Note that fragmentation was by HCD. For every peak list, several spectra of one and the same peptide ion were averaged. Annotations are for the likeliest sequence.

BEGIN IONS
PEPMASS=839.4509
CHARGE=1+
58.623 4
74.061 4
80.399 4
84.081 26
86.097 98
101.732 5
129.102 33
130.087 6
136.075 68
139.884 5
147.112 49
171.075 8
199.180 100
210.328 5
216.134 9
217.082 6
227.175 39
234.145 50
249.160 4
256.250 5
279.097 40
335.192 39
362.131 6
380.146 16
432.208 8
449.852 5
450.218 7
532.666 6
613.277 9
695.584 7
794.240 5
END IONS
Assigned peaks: 74.061 (imm(T)) | 84.081 (imm(K-NH3)) | 86.097 (imm(L/I)) | 129.102 (y1-H2O) | 136.075 (imm(Y)) | 147.112 (y1) | 199.180 (a2) | 216.134 (y2-H2O) | 217.082 (internal-DT) | 227.175 (b2) | 234.145 (y2) | 279.097 (internal-YD) | 335.192 (y3) | 362.131 (internal-YDT-H2O) | 380.146 (internal-YDT) | 432.208 (y4-H2O) | 450.218 (y4) | 613.277 (y5)
Best match: LIYDTSK, probability 99%
Mods: none | Intensity explained: 90% | Bond coverage: 5 of 6